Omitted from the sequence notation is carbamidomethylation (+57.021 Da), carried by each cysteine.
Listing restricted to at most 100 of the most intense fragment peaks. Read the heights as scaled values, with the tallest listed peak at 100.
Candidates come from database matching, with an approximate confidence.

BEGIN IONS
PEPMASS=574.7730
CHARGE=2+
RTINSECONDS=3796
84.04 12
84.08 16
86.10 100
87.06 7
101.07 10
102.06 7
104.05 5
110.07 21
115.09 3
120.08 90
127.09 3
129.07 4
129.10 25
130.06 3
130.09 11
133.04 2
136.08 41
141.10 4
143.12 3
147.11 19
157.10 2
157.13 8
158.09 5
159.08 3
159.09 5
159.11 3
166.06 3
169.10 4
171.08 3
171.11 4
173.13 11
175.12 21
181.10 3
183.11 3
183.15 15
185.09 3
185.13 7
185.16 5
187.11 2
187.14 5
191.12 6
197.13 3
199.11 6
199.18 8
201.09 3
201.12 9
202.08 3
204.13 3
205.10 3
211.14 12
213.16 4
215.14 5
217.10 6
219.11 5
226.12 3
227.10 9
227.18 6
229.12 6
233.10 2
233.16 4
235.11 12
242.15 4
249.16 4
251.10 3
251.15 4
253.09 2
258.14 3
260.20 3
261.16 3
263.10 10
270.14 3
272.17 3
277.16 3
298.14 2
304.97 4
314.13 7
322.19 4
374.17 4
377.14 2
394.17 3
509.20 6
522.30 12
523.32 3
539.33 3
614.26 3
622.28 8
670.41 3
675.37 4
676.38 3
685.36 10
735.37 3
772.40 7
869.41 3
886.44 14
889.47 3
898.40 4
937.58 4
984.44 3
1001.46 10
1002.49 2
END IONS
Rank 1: FDNSYSLFR
Match confidence: 99%
Modifications: none | Chemical formula: C53H73N13O16 | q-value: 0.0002 | Order not shown by the fragments: S6-L7
Fragment matches: imm. L/I = 86.10, imm. N = 87.06, imm. F = 120.08, imm. Y = 136.08, y1-NH3 = 158.09, int. SL-CO = 173.13, y1 = 175.12, int. SL-H2O = 183.11, int. SL = 201.12, int. NS = 202.08, int. LF-CO = 233.16, a2 = 235.11, int. SY = 251.10, int. LF = 261.16, b2 = 263.10, y2 = 322.19, b3 = 377.14, y4 = 522.30, y5 = 685.36, y6 = 772.40, y7-NH3 = 869.41, y7 = 886.44, y8-NH3 = 984.44, y8 = 1001.46

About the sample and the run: The protease used was trypsin. The mass spectrometer used was Q Exactive HF-X, with HCD as the fragmentation method.